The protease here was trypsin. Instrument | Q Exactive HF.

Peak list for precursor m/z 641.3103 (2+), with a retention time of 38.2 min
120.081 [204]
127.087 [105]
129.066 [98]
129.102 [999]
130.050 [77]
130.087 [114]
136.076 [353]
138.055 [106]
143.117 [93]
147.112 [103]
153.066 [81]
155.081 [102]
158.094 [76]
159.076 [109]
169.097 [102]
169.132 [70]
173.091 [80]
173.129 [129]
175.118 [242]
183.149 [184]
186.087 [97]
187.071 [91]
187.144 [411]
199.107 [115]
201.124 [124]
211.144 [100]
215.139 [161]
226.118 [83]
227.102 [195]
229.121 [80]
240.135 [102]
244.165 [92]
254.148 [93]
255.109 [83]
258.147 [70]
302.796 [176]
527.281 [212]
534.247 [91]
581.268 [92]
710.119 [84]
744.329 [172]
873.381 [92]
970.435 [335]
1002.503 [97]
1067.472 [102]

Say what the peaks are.
immonium Y = 136.076, y1-NH3 = 158.094, y1 = 175.118, a2 = 187.144, b2 = 215.139, y9(2+) = 534.247, y5 = 581.268, y6 = 744.329, y7 = 873.381, y8 = 970.435, y9 = 1067.472

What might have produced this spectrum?
TIPPEYGYGER (prob. 0.99)

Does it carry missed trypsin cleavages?
No missed sites.

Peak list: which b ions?
b2.

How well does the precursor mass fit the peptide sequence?
Error +1.8 ppm vs. calculated m/z 641.3091.